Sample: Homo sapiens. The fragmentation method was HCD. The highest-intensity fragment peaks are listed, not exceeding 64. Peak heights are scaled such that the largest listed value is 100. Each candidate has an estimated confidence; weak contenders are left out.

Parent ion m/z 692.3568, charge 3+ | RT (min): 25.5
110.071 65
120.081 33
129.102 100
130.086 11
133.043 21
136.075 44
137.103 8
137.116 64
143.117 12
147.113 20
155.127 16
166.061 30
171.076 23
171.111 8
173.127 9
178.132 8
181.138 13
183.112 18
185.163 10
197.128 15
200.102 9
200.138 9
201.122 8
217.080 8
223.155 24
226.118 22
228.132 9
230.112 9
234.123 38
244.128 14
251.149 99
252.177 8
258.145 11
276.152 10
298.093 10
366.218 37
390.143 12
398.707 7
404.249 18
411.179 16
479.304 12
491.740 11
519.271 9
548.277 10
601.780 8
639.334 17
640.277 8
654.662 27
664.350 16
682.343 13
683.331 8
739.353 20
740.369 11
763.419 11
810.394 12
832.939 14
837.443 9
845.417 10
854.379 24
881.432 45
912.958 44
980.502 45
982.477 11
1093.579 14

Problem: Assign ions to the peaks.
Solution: 110.071 imm H; 129.102 y1-H2O; 130.086 y1-NH3; 133.043 imm C(cam); 136.075 imm Y; 143.117 internal VA-CO; 147.113 y1; 171.111 internal VA; 200.102 internal AQ; 200.138 internal QV-CO; 223.155 a2; 228.132 internal QV; 230.112 internal TQ; 244.128 internal DK; 251.149 b2; 258.145 y2-H2O; 276.152 y2; 298.093 internal HC(cam); 390.143 internal C(cam)TQ; 404.249 y3; 411.179 b3; 491.740 b8²⁺; 519.271 y4; 548.277 b9²⁺; 640.277 b5; 654.662 y16³⁺; 682.343 y5; 739.353 b6; 810.394 y6; 832.939 y14²⁺; 854.379 b7; 881.432 y7; 912.958 y15²⁺; 980.502 y8; 982.477 b8; 1093.579 y9

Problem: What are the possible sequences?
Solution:
#1 LHC(cam)TQVDKIVAQYDKEK, 99%